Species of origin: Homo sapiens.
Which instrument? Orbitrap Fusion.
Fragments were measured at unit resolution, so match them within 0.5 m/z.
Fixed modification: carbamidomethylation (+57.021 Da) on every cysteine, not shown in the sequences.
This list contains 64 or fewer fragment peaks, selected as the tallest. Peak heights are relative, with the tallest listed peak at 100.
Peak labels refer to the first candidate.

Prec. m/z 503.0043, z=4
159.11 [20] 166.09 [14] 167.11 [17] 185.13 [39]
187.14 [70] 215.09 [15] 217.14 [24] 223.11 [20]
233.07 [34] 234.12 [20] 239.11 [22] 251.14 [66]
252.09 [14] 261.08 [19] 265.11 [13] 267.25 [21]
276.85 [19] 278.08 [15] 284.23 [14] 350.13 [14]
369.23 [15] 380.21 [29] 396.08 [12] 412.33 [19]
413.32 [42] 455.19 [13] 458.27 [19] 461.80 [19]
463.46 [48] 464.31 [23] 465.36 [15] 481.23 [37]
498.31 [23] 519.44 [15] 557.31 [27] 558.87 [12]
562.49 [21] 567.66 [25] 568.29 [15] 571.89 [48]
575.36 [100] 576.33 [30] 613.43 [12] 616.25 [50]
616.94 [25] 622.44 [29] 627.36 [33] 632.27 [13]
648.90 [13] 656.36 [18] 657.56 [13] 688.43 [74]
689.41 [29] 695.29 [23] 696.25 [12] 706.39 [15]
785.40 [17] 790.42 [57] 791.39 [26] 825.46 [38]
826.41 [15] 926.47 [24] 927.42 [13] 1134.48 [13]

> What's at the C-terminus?
Arginine [R].

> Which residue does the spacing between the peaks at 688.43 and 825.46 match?
The residue matching the gap of 137.03 is histidine (H), residue mass 137.06.

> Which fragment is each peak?
185.13	y1 +R(+10.01)
284.23	y2 +V
412.33	y3 +Q
575.36	y4 +Y
688.43	y5 +I
825.46	y6 +H
413.32	y6 2+
926.47	y7 +T
571.89	y9 2+ +SE
622.44	y10 2+ +T
251.14	b2 +LH
380.21	b3 +E
481.23	b4 +T
695.29	b6 +VD
167.11	y1-H2O
557.31	y4-H2O
519.44	y8-H2O 2+
613.43	y10-H2O 2+
233.07	b2-H2O
790.42	b14-H2O 2+
223.11	a2
576.33	y4 iso1
689.41	y5 iso1
696.25	b6 iso1
826.41	y6 iso1
927.42	y7 iso1

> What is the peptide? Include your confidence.
LHETVDATSETHIYQVR(+10.01), probability 99%

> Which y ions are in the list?
y1, y2, y3, y4, y5, y6, y7, y9 and y10.

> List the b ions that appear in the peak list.
b2, b3, b4 and b6.

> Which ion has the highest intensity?
m/z 575.36 is labelled y4, which refers to the last 4 residues (YQVR), charge 1+.